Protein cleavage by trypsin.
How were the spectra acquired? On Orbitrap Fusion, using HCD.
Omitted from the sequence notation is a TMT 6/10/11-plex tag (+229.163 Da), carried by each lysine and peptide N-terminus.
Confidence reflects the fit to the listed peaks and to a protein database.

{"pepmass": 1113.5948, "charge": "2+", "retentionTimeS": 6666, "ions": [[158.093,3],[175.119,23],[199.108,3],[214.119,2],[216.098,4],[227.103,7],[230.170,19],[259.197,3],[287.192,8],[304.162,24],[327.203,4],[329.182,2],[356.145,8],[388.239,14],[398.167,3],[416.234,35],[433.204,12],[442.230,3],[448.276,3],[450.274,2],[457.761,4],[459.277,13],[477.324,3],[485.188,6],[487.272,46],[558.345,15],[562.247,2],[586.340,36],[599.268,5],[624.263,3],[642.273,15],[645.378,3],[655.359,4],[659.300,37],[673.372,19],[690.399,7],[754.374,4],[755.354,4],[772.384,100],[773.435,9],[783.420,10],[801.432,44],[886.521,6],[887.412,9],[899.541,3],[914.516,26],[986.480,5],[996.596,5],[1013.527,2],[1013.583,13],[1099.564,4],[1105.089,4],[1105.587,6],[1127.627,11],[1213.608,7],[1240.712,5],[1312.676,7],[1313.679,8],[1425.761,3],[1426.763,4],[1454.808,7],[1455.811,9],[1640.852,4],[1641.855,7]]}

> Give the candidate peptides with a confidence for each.
GEAVSQIVNLVDIPEEER [99%]

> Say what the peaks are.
{"158.093": "y1-NH3", "175.119": "y1", "199.108": "int(PE-CO)", "214.119": "int(VN)", "216.098": "int(SQ)", "227.103": "int(PE)", "230.170": "cleaved tag", "259.197": "a1", "287.192": "b1", "304.162": "y2", "327.203": "int(IVN)", "329.182": "int(SQI)", "356.145": "int(PEE)", "388.239": "a2", "416.234": "b2", "433.204": "y3", "442.230": "int(NLVD)", "459.277": "a3", "485.188": "int(PEEE)", "487.272": "b3", "558.345": "a4", "562.247": "y4", "586.340": "b4", "642.273": "y5-NH3", "645.378": "a5", "655.359": "b5-H2O", "659.300": "y5", "673.372": "b5", "754.374": "y6-H2O", "755.354": "y6-NH3", "772.384": "y6", "773.435": "a6", "783.420": "b6-H2O", "801.432": "b6", "886.521": "a7", "887.412": "y7", "914.516": "b7", "986.480": "y8", "1013.583": "b8", "1099.564": "y9", "1105.089": "precursor-NH3²⁺", "1105.587": "precursor-NH3²⁺ 13C", "1127.627": "b9", "1213.608": "y10", "1240.712": "b10", "1312.676": "y11", "1313.679": "y11 13C", "1425.761": "y12", "1426.763": "y12 13C", "1454.808": "b12", "1455.811": "b12 13C", "1640.852": "y14", "1641.855": "y14 13C"}

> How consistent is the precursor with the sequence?
The error is +0.4 ppm, given a calculated m/z of 1113.5944.